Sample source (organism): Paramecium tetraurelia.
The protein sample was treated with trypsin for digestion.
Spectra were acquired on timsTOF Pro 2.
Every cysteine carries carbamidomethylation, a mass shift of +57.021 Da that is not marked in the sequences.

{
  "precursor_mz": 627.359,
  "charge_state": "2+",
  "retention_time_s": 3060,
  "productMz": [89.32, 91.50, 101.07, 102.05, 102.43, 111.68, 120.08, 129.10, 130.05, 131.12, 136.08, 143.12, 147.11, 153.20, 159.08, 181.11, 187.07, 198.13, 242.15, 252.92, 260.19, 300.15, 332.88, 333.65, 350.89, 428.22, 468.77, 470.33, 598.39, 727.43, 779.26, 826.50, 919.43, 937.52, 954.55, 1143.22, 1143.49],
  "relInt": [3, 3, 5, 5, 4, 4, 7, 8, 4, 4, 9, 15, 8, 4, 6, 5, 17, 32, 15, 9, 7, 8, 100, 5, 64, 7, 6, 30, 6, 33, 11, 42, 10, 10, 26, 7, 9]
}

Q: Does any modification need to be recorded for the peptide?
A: Modifications to report: none.

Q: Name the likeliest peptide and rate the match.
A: DAIQVEQPIIK [confident]

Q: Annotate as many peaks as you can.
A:
y1 +K	147.11
y2 +I	260.19
y4 +PI	470.33
y5 +Q	598.39
y6 +E	727.43
y7 +V	826.50
y8 +Q	954.55
b2 +DA	187.07
b3 +I	300.15
b4 +Q	428.22
y1-H2O	129.10
y8-NH3	937.52
y8-H2O(2+)	468.77
a2	159.08
imm(Q)	101.07
imm(E)	102.05

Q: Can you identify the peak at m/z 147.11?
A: You are looking at y1 at m/z 147.11, which corresponds to the last residue (K), charge 1+.

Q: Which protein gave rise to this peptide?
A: C2H2-type domain-containing protein (GSPATT00009373001, A0CQF8), residues 149 to 159.

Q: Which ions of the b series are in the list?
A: b2, b3 and b4.

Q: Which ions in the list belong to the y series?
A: y1, y2, y4, y5, y6, y7 and y8.